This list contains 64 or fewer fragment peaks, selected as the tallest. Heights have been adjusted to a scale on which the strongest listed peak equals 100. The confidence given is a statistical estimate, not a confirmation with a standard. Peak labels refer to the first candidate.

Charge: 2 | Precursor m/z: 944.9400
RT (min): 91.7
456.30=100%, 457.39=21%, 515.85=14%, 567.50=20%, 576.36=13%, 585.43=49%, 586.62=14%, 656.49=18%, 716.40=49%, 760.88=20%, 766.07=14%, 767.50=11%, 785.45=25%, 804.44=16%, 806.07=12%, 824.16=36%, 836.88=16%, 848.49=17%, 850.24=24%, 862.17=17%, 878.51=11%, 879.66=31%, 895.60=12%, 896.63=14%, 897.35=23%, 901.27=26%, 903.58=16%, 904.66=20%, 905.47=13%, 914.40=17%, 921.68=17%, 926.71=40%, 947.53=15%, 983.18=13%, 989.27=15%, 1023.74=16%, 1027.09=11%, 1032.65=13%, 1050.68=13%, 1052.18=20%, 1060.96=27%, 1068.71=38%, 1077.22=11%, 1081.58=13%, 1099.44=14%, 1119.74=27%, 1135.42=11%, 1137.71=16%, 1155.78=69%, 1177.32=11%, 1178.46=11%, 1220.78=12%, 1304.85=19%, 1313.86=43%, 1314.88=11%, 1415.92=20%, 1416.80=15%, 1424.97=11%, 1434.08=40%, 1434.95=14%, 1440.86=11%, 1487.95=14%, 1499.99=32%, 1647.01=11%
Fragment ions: {"y4": 456.30, "y5 +E": 585.43, "y6 +A": 656.49, "y9 +EPW": 1068.71, "y10 +S": 1155.78, "y12 +GT": 1313.86, "y14 +GE": 1499.99, "y15 +F": 1647.01, "y15(2+)": 824.16, "b5": 576.36, "b12": 1304.85, "b13 +E": 1434.08, "y5-H2O": 567.50, "y8-H2O": 921.68, "y9-H2O": 1050.68, "y10-H2O": 1137.71, "b7-H2O": 716.40, "b13-H2O": 1415.92, "y4 13C": 457.39, "y5 13C": 586.62, "y12 13C": 1314.88, "b13-H2O 13C": 1416.80, "b13 13C": 1434.95}
Sequence: ELFGEGTSEPWAEPSPR (0.99)
Chemical formula: C84H121N21O29
Matched intensity: 50%
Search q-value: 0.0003
Residues the ladder does not order: E1-L2, G4-E5, G6-T7, E9-W11, P14-R17

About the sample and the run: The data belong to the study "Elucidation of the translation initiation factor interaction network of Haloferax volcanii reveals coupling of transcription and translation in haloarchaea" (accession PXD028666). Sample: Haloferax volcanii. The protease used was trypsin. MS instrument: LTQ Orbitrap Velos | fragmentation: CID. Fragments were measured at unit resolution, so match them within 0.5 m/z.